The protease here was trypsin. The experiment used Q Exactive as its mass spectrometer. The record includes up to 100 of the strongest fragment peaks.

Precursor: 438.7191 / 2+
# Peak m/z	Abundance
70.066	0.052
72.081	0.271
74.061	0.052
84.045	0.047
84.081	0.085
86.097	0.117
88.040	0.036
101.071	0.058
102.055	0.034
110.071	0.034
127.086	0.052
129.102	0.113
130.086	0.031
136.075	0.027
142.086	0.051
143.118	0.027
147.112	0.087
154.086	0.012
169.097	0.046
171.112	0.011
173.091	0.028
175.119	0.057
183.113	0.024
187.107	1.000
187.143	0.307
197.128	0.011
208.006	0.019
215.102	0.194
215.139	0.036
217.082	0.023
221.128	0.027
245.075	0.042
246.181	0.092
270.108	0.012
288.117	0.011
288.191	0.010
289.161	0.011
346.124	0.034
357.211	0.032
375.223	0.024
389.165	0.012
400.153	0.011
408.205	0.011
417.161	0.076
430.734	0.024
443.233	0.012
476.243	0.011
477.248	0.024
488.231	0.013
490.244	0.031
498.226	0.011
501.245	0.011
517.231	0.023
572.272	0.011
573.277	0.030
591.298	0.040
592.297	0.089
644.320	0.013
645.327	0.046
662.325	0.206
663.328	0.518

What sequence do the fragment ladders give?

Precursor neutral mass is 875.424 Da (m/z 438.7191, charge state 2+).

The y ions, taken from the C-terminus, build up from water plus a proton (19.018):
y1 147.112: +128.094 = K
y2 246.181: +99.069 = V
y3 375.223: +129.042 = E
y4 490.244: +115.021 = D
y5 591.298: +101.054 = T
Delta mass, final y ion to intact peptide (MH+): 285.13 = a gap consistent with E + R, or V + W

So far the sequence reads [285.13]TDEVK, with masses in place of the unread parts.

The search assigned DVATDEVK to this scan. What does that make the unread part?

DVA accounts for the 285.13 gap (calc. 285.132).
Its calculated mass is 875.424 Da, and the precursor gives 875.424.

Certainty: 0.99
Annotated peaks:
* 187.107 = a2
* 72.081 = immonium V
* 215.102 = b2
* 129.102 = y1-H2O
* 246.181 = y2
* 147.112 = y1
* 84.081 = immonium K-NH3
* 417.161 = internal ATDE
* 74.061 = immonium T
* 84.045 = immonium E-H2O
* 245.075 = internal DE
* 591.298 = y5
* 88.040 = a1
* 102.055 = immonium E
* 346.124 = internal TDE
* 357.211 = y3-H2O
* 130.086 = y1-NH3
* 490.244 = y4
* 173.091 = internal AT
* 143.118 = internal VA-CO
* 375.223 = y3
* 217.082 = internal TD
* 644.320 = y6-H2O
* 270.108 = internal ATD-H2O
* 288.117 = internal ATD
* 171.112 = internal VA